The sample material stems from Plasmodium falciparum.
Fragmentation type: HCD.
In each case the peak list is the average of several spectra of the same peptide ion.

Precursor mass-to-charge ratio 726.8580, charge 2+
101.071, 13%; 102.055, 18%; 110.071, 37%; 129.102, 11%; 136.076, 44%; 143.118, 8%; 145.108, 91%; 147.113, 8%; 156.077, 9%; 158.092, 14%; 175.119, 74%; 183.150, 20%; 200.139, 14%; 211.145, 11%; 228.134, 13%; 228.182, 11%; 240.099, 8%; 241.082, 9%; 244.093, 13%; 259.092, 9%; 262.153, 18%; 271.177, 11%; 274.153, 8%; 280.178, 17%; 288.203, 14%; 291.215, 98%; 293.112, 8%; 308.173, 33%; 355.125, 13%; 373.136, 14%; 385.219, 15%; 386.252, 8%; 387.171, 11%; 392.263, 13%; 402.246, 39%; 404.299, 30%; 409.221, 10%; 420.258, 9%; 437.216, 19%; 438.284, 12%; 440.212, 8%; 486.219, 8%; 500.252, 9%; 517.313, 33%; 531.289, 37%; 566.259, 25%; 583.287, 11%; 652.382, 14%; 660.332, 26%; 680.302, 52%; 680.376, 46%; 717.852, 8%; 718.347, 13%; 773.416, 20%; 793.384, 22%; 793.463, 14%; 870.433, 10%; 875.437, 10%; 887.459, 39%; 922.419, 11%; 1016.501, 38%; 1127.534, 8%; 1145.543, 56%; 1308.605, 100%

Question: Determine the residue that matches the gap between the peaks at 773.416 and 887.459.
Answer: Measured gap 114.043 versus residue mass 114.043: a match to asparagine (N).

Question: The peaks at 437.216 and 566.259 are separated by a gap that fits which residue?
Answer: Gap 129.043: glutamate (E), residue mass 129.043.

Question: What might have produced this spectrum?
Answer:
- (itraq4)-YEENIEENIR 0.99

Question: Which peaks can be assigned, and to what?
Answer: 102.055 -> immonium E, 136.076 -> immonium Y, 145.108 -> intact tag, 158.092 -> y1-NH3+, 175.119 -> y1+, 200.139 -> internal-NI-CO, 228.134 -> internal-NI, 241.082 -> internal-EE-H2O, 244.093 -> internal-EN, 259.092 -> internal-EE, 271.177 -> y2-NH3+, 280.178 -> a1+, 288.203 -> y2+, 308.173 -> b1+, 355.125 -> internal-EEN-H2O, 373.136 -> internal-EEN, 385.219 -> y3-NH3+, 402.246 -> y3+, 409.221 -> a2+, 437.216 -> b2+, 486.219 -> internal-EENI, 531.289 -> y4+, 566.259 -> b3+, 660.332 -> y5+, 680.302 -> b4+, 717.852 -> precursor-H2O++, 718.347 -> precursor-NH3++, 773.416 -> y6+, 793.384 -> b5+, 870.433 -> y7-NH3+, 887.459 -> y7+, 1016.501 -> y8+, 1127.534 -> y9-H2O+, 1145.543 -> y9+

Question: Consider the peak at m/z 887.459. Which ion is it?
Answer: The signal at m/z 887.459 is annotated y7+: the last 7 residues (NIEENIR), charge 1+.

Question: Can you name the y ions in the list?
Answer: y1, y2, y3, y4, y5, y6, y7, y8 and y9.

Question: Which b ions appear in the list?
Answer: b1, b2, b3, b4 and b5.